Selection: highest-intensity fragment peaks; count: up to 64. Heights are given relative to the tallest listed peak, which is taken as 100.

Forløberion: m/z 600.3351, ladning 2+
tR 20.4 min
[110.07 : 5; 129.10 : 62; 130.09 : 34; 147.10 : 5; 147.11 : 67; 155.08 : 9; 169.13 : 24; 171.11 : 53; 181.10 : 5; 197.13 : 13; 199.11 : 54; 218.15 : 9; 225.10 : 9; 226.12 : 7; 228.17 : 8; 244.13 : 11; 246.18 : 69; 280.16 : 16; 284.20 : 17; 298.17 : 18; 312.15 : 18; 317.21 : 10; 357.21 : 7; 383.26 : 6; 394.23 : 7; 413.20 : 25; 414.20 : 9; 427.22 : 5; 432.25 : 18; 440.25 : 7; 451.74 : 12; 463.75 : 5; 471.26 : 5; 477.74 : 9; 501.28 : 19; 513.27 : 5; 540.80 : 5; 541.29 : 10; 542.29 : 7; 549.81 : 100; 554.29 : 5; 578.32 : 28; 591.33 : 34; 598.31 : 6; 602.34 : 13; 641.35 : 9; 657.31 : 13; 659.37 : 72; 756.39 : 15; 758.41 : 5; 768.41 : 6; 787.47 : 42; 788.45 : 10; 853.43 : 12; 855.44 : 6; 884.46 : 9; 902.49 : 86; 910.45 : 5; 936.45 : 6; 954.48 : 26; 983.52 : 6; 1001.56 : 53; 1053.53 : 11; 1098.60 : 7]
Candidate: TPVDKGGIGEVK
Probability: 99%
Modifications: none
Formula: C52H90N14O18
Observed mass: 1198.656 Da
Fragment assignments:
[110.07 : 5 "?"; 129.10 : 62 "y1-H2O"; 130.09 : 34 "y1-NH3"; 147.10 : 5 "?"; 147.11 : 67 "y1"; 155.08 : 9 "?"; 169.13 : 24 "int(PV-CO)"; 171.11 : 53 "a2"; 181.10 : 5 "b2-H2O"; 197.13 : 13 "int(PV)"; 199.11 : 54 "b2"; 218.15 : 9 "?"; 225.10 : 9 "?"; 226.12 : 7 "?"; 228.17 : 8 "y2-H2O"; 244.13 : 11 "int(DK)"; 246.18 : 69 "y2"; 280.16 : 16 "b3-H2O"; 284.20 : 17 "?"; 298.17 : 18 "b3"; 312.15 : 18 "int(PVD)"; 317.21 : 10 "?"; 357.21 : 7 "y3-H2O"; 383.26 : 6 "?"; 394.23 : 7 "y8++"; 413.20 : 25 "b4"; 414.20 : 9 "?"; 427.22 : 5 "?"; 432.25 : 18 "y4"; 440.25 : 7 "int(PVDK)"; 451.74 : 12 "y9++"; 463.75 : 5 "?"; 471.26 : 5 "?"; 477.74 : 9 "b10++"; 501.28 : 19 "y10++"; 513.27 : 5 "?"; 540.80 : 5 "y11-H2O++"; 541.29 : 10 "b5"; 542.29 : 7 "?"; 549.81 : 100 "y11++"; 554.29 : 5 "int(PVDKGG)"; 578.32 : 28 "?"; 591.33 : 34 "precursor-H2O++"; 598.31 : 6 "b6"; 602.34 : 13 "y6"; 641.35 : 9 "?"; 657.31 : 13 "?"; 659.37 : 72 "y7"; 756.39 : 15 "?"; 758.41 : 5 "?"; 768.41 : 6 "?"; 787.47 : 42 "y8"; 788.45 : 10 "?"; 853.43 : 12 "?"; 855.44 : 6 "?"; 884.46 : 9 "?"; 902.49 : 86 "y9"; 910.45 : 5 "?"; 936.45 : 6 "?"; 954.48 : 26 "b10"; 983.52 : 6 "?"; 1001.56 : 53 "y10"; 1053.53 : 11 "?"; 1098.60 : 7 "y11"]

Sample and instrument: Enzyme used for proteolysis: trypsin. Instrument for these spectra: Q Exactive HF.